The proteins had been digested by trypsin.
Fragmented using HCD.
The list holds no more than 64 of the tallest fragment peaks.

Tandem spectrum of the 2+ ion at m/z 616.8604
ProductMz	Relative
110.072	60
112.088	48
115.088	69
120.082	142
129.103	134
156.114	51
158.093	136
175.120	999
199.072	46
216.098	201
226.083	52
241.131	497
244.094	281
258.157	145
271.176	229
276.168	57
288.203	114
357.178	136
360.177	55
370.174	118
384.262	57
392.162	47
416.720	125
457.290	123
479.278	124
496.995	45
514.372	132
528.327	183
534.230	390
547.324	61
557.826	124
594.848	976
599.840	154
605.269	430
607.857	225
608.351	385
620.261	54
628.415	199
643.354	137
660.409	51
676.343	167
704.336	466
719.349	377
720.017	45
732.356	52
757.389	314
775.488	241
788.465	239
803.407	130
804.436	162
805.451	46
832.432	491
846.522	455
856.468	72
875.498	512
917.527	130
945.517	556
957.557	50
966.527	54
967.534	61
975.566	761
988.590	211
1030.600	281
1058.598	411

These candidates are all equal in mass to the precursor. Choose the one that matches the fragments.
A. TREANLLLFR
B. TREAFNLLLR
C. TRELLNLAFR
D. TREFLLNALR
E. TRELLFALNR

B, i.e. TREAFNLLLR.

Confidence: secure, 99%
Annotated peaks: 175.120 -> y1 | 975.566 -> y8 | 945.517 -> b8 | 241.131 -> b2-17 | 832.432 -> b7 | 846.522 -> y7 | 1058.598 -> b9 | 608.351 -> prec-17(2+) | 719.349 -> b6 | 1030.600 -> a9 | 775.488 -> y6 | 271.176 -> y2-17 | 607.857 -> prec-18(2+) | 628.415 -> y5 | 804.436 -> a7 | 258.157 -> b2 | 120.082 -> Imm-F | 158.093 -> y1-17 | 514.372 -> y4 | 917.527 -> a8 | 416.720 -> b7(2+) | 557.826 -> y9-17(2+) | 479.278 -> y8-18(2+) | 370.174 -> b3-17 | 288.203 -> y2 | 384.262 -> y3-17 | 360.177 -> b6(2+) | 957.557 -> y8-18 | 112.088 -> Imm-R-17